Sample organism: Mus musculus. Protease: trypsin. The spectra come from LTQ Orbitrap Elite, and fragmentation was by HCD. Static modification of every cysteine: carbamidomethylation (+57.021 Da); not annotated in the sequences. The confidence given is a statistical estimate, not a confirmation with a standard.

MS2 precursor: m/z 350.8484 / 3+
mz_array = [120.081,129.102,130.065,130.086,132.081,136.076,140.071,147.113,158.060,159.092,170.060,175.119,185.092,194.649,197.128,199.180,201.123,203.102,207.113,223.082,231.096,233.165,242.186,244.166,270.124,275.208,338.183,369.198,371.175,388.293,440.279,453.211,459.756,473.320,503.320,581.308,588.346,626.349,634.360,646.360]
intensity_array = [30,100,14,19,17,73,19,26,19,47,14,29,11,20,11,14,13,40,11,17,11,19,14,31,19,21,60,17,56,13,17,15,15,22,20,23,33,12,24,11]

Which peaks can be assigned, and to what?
{"147.113": "y1", "275.208": "y2", "388.293": "y3", "194.649": "y3++", "503.320": "y4", "634.360": "y5", "231.096": "b2", "129.102": "y1-H2O", "130.086": "y1-NH3", "203.102": "a2", "159.092": "imm W"}

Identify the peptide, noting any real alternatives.
TEWMDLKK
Certainty: 0.99
Competing matches: n/a

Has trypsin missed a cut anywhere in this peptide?
Cleavage was missed after K7, for a total of 1.

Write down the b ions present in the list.
b2.

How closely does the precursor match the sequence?
The error is +1.7 ppm, given a calculated m/z of 350.8478.

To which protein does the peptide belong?
La-related protein 7 (Larp7, Q05CL8), residues 378 to 385.